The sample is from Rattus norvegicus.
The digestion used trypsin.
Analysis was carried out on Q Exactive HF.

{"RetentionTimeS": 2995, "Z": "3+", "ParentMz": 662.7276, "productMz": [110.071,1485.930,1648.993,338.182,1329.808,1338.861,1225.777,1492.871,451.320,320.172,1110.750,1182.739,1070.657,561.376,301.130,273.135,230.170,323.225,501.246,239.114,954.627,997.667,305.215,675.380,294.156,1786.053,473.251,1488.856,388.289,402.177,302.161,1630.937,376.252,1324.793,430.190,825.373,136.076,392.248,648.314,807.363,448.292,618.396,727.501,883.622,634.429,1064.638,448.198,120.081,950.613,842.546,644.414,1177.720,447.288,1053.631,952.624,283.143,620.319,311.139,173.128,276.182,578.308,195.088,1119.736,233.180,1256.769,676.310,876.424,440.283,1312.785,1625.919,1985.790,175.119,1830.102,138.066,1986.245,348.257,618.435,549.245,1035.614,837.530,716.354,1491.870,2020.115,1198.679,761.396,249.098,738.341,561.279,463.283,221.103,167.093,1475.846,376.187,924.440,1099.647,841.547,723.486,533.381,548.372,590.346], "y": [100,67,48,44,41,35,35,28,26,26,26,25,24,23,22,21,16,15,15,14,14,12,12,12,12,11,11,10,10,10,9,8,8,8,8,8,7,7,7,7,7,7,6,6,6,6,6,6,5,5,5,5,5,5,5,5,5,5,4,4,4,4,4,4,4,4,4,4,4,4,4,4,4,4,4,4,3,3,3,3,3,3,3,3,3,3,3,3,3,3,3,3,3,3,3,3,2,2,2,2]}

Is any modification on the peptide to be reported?
Yes. Reportable: a TMTpro tag on K10 and a TMTpro tag on K11.

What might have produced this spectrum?
VTHYFIDLNK[TMTpro]K[TMTpro]
Assignment confidence: 0.99

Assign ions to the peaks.
- 110.07: Imm-H
- 120.08: Imm-F
- 136.08: Imm-Y
- 173.13: a2
- 221.10: int. TH-18
- 239.11: int. TH
- 273.14: int. HY-28
- 283.14: int. YF-28
- 301.13: int. HY
- 305.22: cleaved tag
- 311.14: int. YF
- 320.17: b3-18
- 338.18: b3
- 376.19: int. FID
- 402.18: int. THY
- 448.20: int. HYF
- 451.32: y1
- 473.25: a4
- 501.25: b4
- 549.25: int. THYF
- 561.28: int. HYFI
- 620.32: a5
- 648.31: b5
- 761.40: b6
- 876.42: b7
- 883.62: y2
- 997.67: y3
- 1110.75: y4
- 1225.78: y5
- 1338.86: y6
- 1485.93: y7
- 1648.99: y8
- 1786.05: y9

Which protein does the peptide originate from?
Phytanoyl-CoA hydroxylase-interacting protein (Phyhip, Q568Z9), residues 34 to 44.